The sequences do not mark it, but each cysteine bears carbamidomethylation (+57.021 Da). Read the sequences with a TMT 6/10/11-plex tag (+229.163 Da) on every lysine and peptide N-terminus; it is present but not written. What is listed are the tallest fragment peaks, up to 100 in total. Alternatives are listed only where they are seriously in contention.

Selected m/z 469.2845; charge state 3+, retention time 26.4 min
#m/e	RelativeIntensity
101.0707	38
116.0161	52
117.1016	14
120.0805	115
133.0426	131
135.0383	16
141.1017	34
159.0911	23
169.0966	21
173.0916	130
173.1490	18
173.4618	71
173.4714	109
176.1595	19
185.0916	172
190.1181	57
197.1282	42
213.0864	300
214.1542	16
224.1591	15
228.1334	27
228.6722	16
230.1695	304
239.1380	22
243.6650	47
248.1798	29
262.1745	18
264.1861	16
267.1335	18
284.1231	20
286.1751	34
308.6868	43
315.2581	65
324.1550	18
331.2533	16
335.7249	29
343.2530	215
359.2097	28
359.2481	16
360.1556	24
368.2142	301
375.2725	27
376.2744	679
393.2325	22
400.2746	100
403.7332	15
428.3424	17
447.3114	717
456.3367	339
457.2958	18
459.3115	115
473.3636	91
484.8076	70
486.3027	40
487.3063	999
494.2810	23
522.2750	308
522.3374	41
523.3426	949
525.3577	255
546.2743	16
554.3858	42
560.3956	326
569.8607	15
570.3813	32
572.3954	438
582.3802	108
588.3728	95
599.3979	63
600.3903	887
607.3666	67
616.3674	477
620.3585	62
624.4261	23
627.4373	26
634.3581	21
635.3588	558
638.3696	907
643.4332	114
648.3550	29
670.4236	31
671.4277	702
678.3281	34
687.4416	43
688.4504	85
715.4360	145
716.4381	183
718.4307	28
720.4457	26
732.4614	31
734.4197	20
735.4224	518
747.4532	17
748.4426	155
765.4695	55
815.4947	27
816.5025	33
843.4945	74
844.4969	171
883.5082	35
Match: LGSIAPN[Deamidated]FK (confident)
Molecular formula: C60[13C]8H110N12[15N]2O17; Precursor error: -4.7 ppm; Explained intensity: 58%; Cleavages seen: 8 of 8; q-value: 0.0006; Protein match: Putative mitochondrial peroxiredoxin prx1 protein (CTHT_0047710, G0SAT5); Residues the ladder does not order: none
Assigned peaks:
- 120.0805: immonium F
- 141.1017: int AP-CO
- 169.0966: int AP
- 185.0916: int PN[Deamidated]-CO
- 213.0864: int PN[Deamidated]
- 230.1695: intact tag
- 262.1745: y2 2+
- 284.1231: int APN[Deamidated]
- 315.2581: a1
- 343.2530: b1
- 359.2481: y1-NH3
- 360.1556: int PN[Deamidated]F
- 368.2142: y4 2+
- 376.2744: y1
- 400.2746: b2
- 403.7332: y5 2+
- 459.3115: a3
- 487.3063: b3
- 523.3426: y2
- 572.3954: a4
- 582.3802: b4-H2O
- 600.3903: b4
- 620.3585: y3-H2O
- 638.3696: y3
- 643.4332: a5
- 671.4277: b5
- 735.4224: y4
- 883.5082: b7

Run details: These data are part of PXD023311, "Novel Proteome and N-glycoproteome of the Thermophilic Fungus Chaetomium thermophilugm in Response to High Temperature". Species of origin: Thermochaetoides thermophila. Sample details: strain: CGMCC 3.17990; material: mycelium; medium: CCM medium; time: 3 days growth; temperature: 30, 50 and 55 °C mixed in one TMT set; fraction: 14. Protease used: trypsin. Spectra from Q Exactive Plus, fragmentation method HCD.